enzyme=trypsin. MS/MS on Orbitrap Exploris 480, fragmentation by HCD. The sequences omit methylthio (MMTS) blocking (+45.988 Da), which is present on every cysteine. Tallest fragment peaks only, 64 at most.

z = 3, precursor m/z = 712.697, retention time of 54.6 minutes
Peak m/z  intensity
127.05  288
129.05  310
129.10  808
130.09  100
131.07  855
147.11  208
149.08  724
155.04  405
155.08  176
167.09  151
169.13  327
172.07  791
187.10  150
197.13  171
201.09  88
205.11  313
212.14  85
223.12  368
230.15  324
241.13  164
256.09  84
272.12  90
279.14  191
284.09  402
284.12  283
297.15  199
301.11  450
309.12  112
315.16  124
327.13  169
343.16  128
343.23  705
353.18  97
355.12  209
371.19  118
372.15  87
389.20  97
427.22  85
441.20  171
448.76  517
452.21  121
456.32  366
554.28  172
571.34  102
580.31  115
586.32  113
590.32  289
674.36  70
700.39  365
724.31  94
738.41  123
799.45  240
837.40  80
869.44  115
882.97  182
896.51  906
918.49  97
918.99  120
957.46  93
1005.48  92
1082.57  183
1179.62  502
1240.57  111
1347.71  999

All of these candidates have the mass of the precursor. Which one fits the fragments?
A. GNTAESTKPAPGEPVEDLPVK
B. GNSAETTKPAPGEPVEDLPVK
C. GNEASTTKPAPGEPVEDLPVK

C, sequence GNEASTTKPAPGEPVEDLPVK. Per candidate, the matched b and y ions number 17 for A, 17 for B and 21 for C.

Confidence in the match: 0.99
Matched peaks: y1-H2O at 129.10 | y1-NH3 at 130.09 | y1 at 147.11 | b2-NH3 at 155.04 | internal PG at 155.08 | internal PV-CO at 169.13 | b2 at 172.07 | internal PV at 197.13 | internal EA at 201.09 | internal TK-H2O at 212.14 | internal TK at 230.15 | b3-NH3 at 284.09 | internal PGE at 284.12 | b3 at 301.11 | y3 at 343.23 | b4-NH3 at 355.12 | b4 at 372.15 | internal PVED at 441.20 | y8++ at 448.76 | internal PAPGE at 452.21 | y4 at 456.32 | internal PVEDL at 554.28 | y5 at 571.34 | y11++ at 590.32 | y13++ at 674.36 | y6 at 700.39 | y14++ at 738.41 | y7 at 799.45 | y17++ at 882.97 | y8 at 896.51 | y18++ at 918.49 | y18++ 13C at 918.99 | b10 at 957.46 | y10 at 1082.57 | y11 at 1179.62 | b13 at 1240.57 | y13 at 1347.71